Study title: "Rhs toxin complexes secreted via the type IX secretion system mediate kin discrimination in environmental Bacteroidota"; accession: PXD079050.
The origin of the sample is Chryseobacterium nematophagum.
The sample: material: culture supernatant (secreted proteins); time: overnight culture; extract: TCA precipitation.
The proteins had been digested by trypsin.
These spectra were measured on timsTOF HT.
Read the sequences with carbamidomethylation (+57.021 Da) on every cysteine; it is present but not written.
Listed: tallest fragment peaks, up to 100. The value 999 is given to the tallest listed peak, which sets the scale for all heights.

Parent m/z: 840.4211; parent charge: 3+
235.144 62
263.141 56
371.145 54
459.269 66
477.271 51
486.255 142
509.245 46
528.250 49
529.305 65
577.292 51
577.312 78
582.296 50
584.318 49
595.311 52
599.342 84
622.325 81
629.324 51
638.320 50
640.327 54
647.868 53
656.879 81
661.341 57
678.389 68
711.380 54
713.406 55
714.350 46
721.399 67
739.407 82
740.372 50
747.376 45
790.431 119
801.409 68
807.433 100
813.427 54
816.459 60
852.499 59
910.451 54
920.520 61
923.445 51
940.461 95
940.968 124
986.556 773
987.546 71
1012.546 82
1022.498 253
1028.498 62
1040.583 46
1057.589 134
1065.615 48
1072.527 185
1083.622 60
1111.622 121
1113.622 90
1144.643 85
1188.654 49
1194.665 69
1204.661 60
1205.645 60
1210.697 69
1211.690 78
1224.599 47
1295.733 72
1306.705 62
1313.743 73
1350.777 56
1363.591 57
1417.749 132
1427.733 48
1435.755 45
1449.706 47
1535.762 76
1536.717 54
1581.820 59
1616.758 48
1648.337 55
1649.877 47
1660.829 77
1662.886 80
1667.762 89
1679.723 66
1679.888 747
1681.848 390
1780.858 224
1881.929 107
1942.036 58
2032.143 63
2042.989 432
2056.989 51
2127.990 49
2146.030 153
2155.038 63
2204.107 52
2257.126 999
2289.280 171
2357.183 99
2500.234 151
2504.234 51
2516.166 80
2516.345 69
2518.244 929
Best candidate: YVITYVLDNCKDDLEFLDKR
Confidence in the match: 90%
Mods: only the fixed ones | Chemical formula: C113H175N27O36S | Calculated monoisotopic mass: 2518.2414 Da | Intensity explained: 26% | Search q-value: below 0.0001 | Protein match: Asparagine--tRNA ligase (asnS, A0A3M7TF71) | Taxon: Chryseobacterium nematophagum | Measured neutral mass: 2518.241 Da
Interpreted peaks: y5 at 678.389 | y6 at 807.433 | y7 at 920.520 | y13 at 1667.762 | y14 at 1780.858 | y15 2+ at 940.461 | y16 at 2042.989 | y17 2+ at 1072.527 | y18 at 2257.126 | b2 at 263.141 | b4 at 477.271 | b5 at 640.327 | b6 at 739.407 | b7 at 852.499 | b4-H2O at 459.269 | b5-H2O at 622.325 | b6-H2O at 721.399 | a2 at 235.144 | y15 2+ isotope at 940.968